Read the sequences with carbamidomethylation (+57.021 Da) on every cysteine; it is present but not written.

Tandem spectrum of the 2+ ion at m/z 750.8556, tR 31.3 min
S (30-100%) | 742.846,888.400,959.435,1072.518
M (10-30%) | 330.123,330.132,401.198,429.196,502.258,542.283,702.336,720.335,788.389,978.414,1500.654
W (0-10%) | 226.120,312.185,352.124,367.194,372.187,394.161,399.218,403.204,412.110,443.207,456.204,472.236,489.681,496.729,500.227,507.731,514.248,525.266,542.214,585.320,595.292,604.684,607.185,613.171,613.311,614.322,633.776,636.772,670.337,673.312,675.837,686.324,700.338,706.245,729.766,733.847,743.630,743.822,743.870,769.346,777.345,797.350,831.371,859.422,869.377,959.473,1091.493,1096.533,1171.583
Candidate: AEEVLAGEEAPTER - 99%
Modifications: none
Molecular formula: C62H101N17O26
Theoretical neutral mass: 1499.7104 Da
Mass error: -9.1 ppm
Share of listed intensity explained: 52%
Residues the ladder does not order: A1-E3, E9-A10, P11-R14
Annotated peaks:
330.132	b3
401.198	a4
429.196	b4
502.258	y4
542.283	b5
585.320	a6
613.311	b6
670.337	b7
702.336	y6
831.371	y7
888.400	y8
959.435	y9
1072.518	y10
1171.583	y11

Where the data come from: Species of origin: Bos taurus. The study follows proteome changes across preimplantation development of bovine embryos produced in vivo in superovulated, inseminated donor cows. Pools of embryos at successive stages (8-12 cell, morula, compact morula, blastocyst in these runs) were compared by label-free spectral counting, with pairwise comparisons between consecutive stages. Recorded for this sample: strain: Holstein (donor dams); material: pooled embryos; setting: developed in vivo; time: blastocyst. Enzyme used for proteolysis: trypsin. Instrument: timsTOF Pro.